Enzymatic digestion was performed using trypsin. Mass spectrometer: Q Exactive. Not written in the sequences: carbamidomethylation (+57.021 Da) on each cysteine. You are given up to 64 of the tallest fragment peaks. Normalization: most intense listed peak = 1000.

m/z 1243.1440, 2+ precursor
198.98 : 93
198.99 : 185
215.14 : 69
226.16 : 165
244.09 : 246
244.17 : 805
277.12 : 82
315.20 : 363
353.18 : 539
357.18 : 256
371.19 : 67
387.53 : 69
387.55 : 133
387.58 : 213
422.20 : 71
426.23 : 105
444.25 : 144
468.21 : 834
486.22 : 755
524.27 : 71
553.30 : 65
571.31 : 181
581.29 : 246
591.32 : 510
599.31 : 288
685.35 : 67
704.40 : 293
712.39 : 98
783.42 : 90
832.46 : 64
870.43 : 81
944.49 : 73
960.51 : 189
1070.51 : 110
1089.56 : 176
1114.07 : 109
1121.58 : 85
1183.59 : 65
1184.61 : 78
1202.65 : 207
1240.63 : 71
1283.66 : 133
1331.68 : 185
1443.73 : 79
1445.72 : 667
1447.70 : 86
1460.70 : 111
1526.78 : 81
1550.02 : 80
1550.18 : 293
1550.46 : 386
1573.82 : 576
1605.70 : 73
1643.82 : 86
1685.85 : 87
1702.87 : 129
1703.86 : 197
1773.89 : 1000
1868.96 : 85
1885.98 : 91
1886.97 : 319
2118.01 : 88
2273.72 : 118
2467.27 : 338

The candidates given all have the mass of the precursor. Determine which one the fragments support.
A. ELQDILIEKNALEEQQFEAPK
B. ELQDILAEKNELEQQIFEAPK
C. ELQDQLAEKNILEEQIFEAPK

Select B (ELQDILAEKNELEQQIFEAPK).

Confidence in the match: 99%
Explained peaks:
215.14: a2
226.16: y2-18
244.09: QD internal
244.17: y2
277.12: FE internal
315.20: y3
353.18: b3-18
357.18: LQD internal
371.19: b3
426.23: y4-18
444.25: y4
468.21: b4-18
486.22: b4
571.31: a5
581.29: b5-18
591.32: y5
599.31: b5
704.40: y6
712.39: b6
783.42: b7
832.46: y7
960.51: y8
1089.56: y9
1121.58: b19^2
1184.61: y10-18
1202.65: y10
1283.66: b11
1331.68: y11
1445.72: y12
1573.82: y13
1685.85: y14-17
1702.87: y14
1773.89: y15
1868.96: y16-18
1886.97: y16